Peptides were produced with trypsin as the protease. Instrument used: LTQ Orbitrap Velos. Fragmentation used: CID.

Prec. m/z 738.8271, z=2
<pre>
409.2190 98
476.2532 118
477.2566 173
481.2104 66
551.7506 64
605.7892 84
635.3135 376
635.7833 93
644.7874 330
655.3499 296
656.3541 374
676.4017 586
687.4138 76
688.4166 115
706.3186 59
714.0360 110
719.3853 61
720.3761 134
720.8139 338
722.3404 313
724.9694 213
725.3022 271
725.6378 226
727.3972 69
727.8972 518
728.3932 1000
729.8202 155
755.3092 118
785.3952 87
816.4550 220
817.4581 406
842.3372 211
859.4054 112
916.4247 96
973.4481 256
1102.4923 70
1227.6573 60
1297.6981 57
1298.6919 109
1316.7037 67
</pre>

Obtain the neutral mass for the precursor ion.
By the relation M = (m/z − 1.00728) × 2, M is 1475.640 Da.

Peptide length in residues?
13 residues long.

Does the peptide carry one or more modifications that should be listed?
No.

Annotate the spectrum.
y3 409.2190, y5 635.3135, y6 722.3404, y7 859.4054, y8 916.4247, y9 973.4481, y10 1102.4923, y10²⁺ 551.7506, y11²⁺ 644.7874, b7 755.3092, b8 842.3372, y11-H2O²⁺ 635.7833, parent-H2O²⁺ 729.8202

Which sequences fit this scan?
STWEGGHSPEFSR
Estimated probability: 0.99
Alternatives: none close

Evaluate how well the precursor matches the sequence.
Theoretical m/z = 738.8288, thus error = -2.2 ppm.